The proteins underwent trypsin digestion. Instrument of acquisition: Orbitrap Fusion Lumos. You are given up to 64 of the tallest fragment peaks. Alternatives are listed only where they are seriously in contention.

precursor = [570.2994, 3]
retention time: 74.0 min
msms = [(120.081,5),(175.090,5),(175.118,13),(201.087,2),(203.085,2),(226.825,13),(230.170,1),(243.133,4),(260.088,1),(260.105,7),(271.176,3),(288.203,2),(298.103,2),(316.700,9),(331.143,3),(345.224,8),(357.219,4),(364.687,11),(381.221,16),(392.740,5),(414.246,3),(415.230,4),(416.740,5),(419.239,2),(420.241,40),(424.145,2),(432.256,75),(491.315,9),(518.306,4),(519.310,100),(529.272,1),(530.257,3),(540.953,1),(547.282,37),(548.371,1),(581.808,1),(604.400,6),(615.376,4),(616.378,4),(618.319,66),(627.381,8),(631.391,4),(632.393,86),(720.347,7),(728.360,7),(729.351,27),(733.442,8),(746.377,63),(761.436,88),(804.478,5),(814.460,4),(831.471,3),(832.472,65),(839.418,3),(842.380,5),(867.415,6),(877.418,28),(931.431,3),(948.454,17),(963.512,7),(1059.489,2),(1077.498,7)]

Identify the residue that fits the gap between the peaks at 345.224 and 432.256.
A gap of 87.032 fits serine (S), residue mass 87.032.

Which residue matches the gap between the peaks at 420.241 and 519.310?
Between the peaks lies a gap of 99.069, matching valine (V), for which the residue mass is 99.068.

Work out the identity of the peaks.
- 175.090: internal AM-CO
- 175.118: y1
- 201.087: internal EA
- 203.085: internal AM
- 243.133: internal LE
- 260.088: internal DSG
- 260.105: internal MQ
- 271.176: y2-NH3
- 288.203: y2
- 331.143: internal AMQ
- 345.224: y3
- 364.687: y7-H2O++
- 414.246: y4-H2O
- 415.230: y4-NH3
- 420.241: b1
- 432.256: y4
- 491.315: a2
- 519.310: b2
- 529.272: y5-H2O
- 530.257: y5-NH3
- 547.282: y5
- 604.400: a3
- 618.319: y6
- 632.393: b3
- 728.360: y7-H2O
- 729.351: y7-NH3
- 733.442: a4
- 746.377: y7
- 761.436: b4
- 804.478: a5
- 814.460: b5-H2O
- 832.472: b5
- 877.418: y8
- 931.431: y9-NH3
- 948.454: y9
- 963.512: b6
- 1059.489: y10-H2O
- 1077.498: y10

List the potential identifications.
[+304.2071]-DVLEAMQADSGIR (0.99)